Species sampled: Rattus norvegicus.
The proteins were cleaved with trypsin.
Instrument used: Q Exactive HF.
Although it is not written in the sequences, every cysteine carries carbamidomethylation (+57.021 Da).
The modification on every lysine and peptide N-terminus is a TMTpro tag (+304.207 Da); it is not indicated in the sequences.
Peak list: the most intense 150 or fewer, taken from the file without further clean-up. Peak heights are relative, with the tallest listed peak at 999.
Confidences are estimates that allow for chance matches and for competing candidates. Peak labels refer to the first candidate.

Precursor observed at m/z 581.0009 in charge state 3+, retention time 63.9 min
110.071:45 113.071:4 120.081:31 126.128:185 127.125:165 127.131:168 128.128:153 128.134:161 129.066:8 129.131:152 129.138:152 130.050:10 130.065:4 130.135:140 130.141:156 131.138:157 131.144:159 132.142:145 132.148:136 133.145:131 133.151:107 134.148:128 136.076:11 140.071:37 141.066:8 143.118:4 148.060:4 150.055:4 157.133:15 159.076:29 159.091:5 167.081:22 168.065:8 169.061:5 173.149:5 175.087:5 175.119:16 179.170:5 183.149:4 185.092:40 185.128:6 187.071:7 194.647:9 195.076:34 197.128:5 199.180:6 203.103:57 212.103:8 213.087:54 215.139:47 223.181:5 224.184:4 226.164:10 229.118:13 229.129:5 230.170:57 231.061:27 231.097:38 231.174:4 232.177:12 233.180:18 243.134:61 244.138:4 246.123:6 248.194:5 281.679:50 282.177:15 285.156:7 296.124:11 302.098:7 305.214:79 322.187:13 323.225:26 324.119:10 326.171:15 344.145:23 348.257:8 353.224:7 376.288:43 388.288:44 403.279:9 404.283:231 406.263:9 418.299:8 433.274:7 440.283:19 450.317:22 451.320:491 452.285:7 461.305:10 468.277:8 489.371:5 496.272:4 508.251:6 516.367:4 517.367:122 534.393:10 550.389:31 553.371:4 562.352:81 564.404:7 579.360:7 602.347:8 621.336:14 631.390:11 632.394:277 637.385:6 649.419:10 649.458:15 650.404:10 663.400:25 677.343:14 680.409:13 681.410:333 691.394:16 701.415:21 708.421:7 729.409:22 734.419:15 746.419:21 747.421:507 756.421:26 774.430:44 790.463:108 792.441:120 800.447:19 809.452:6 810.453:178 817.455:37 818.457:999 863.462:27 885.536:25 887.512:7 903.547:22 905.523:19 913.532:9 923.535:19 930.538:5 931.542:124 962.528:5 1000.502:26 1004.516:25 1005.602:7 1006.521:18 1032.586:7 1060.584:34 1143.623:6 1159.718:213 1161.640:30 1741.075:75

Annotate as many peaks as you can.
{"126.128": "reporter ion", "127.125": "reporter ion", "127.131": "reporter ion", "128.128": "reporter ion", "128.134": "reporter ion", "129.131": "reporter ion", "129.138": "reporter ion", "130.135": "reporter ion", "130.141": "reporter ion", "131.138": "reporter ion", "131.144": "reporter ion", "132.142": "reporter ion", "132.148": "reporter ion", "133.145": "reporter ion", "133.151": "reporter ion", "134.148": "reporter ion", "157.133": "internal-AI-CO", "159.076": "internal-N[Deamidated]A-CO", "185.128": "internal-AI", "187.071": "internal-N[Deamidated]A", "203.103": "internal-ET-CO", "213.087": "internal-ET-H2O", "215.139": "internal-IE-CO", "226.164": "y1²⁺", "229.118": "internal-LD", "231.061": "internal-DN[Deamidated]", "231.097": "internal-ET", "243.134": "internal-IE", "244.138": "internal-IE 13C", "281.679": "y2-H2O²⁺", "302.098": "internal-DN[Deamidated]A", "305.214": "cleaved tag", "344.145": "internal-LDN[Deamidated]", "376.288": "a1", "404.283": "b1", "451.320": "y1", "489.371": "a2", "517.367": "b2", "562.352": "y2-H2O", "632.394": "b3", "663.400": "y3-H2O", "681.410": "y3", "729.409": "b4-H2O", "747.421": "b4", "790.463": "a5", "792.441": "y4-H2O", "800.447": "b5-H2O", "810.453": "y4", "818.457": "b5", "903.547": "a6", "905.523": "y5-H2O", "913.532": "b6-H2O", "923.535": "y5", "931.542": "b6", "1032.586": "a7", "1060.584": "b7", "1143.623": "b8-H2O", "1161.640": "b8"}

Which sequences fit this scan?
- VLDN[Deamidated]AIETEK (99%)

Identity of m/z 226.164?
It is y1²⁺ at m/z 226.164: the last residue (K), charge 2+.

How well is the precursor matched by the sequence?
Calculation gives m/z 581.0007, hence an error of +0.4 ppm.